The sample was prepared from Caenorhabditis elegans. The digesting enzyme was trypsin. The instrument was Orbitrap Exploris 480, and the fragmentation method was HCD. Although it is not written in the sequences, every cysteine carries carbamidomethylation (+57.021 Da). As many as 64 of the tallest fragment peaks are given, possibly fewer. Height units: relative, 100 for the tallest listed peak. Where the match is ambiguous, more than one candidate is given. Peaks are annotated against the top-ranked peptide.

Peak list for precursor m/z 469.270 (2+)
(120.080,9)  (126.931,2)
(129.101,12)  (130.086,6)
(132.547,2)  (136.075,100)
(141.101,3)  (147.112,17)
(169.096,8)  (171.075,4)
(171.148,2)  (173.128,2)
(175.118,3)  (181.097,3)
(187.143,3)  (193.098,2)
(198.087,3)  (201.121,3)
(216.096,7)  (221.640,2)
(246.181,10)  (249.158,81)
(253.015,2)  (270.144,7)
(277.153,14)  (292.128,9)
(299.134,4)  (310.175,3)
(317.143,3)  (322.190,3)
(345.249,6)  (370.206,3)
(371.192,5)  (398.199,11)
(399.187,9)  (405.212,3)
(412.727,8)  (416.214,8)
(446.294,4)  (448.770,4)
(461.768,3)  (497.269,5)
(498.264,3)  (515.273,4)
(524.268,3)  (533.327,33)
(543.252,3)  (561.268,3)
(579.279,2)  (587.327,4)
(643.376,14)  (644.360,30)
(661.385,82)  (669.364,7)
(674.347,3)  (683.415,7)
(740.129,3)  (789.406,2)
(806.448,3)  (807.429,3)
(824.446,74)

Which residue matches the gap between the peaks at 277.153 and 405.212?
The spacing comes out at 128.059. That corresponds to glutamine (Q), residue mass 128.059.

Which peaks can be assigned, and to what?
mz,ion
129.10,y1-H2O
130.09,y1-NH3
136.08,imm Y
147.11,y1
173.13,internal-TV-CO
198.09,internal-QS-H2O
201.12,internal-TV
216.10,internal-QS
246.18,y2
249.16,a2
277.15,b2
292.13,internal-YQ
299.13,internal-QST-H2O
317.14,internal-QST
322.19,y6-H2O^2+
345.25,y3
405.21,b3
412.73,y7^2+
416.21,internal-QSTV
446.29,y4
533.33,y5
643.38,y6-H2O
644.36,y6-NH3
661.39,y6
674.35,b6-H2O
806.45,y7-H2O
807.43,y7-NH3
824.45,y7

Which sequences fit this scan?
- IYQSTVVK (confidence 99%)

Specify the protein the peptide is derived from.
MAGE domain-containing protein (mage-1, O01549), residues 44 to 51.

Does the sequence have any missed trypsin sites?
There are none.

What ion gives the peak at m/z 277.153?
At m/z 277.153 the ion is b2, which denotes the first 2 residues (IY), charge 1+.

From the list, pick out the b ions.
b2 and b3.